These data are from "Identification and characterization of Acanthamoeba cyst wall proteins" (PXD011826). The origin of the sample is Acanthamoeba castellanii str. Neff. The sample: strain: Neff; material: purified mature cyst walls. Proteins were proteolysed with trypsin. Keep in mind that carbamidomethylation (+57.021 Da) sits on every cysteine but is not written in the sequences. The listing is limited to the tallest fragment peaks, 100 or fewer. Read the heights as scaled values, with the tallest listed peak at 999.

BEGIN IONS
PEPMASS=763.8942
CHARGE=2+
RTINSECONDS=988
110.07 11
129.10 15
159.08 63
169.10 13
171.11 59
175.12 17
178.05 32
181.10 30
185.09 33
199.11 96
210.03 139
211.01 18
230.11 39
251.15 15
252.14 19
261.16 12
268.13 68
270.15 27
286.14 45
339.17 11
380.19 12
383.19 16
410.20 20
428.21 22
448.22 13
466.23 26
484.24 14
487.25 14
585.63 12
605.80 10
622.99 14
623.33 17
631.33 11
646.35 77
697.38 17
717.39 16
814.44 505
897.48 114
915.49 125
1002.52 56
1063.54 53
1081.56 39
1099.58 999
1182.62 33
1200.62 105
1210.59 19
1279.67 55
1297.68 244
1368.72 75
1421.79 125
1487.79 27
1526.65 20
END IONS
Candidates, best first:
  SAAPTPSTPAPTTTAR: near certain, 99%
Modifications: none; Mass error: +0.1 ppm; Bonds covered: 10 of 15; Protein: Adhesion regulating molecule region protein, putative (ACA1_215980, L8GSN9); Protein positions: 212-227; Protein's organism: Acanthamoeba castellanii; Neutral mass: 1525.774 Da; Order taken from the database: S1-A2, P11-A15
Fragment assignments: y11 1099.58 | y8 814.44 | y13 1297.68 | y9 915.49 | y9-18 897.48 | y12 1200.62 | PT internal 199.11 | y6 646.35 | y14 1368.72 | TPS-18 internal 268.13 | b2 159.08 | PT-28 internal 171.11 | y10 1002.52 | y13-18 1279.67 | TPS internal 286.14 | b3 230.11 | y11-18 1081.56 | y12-18 1182.62 | PS internal 185.09 | PT-18 internal 181.10 | APT internal 270.15 | b5 428.21 | b5-18 410.20 | APT-18 internal 252.14 | y1 175.12 | PTPS internal 383.19 | y7 717.39 | PTPST internal 484.24 | AP internal 169.10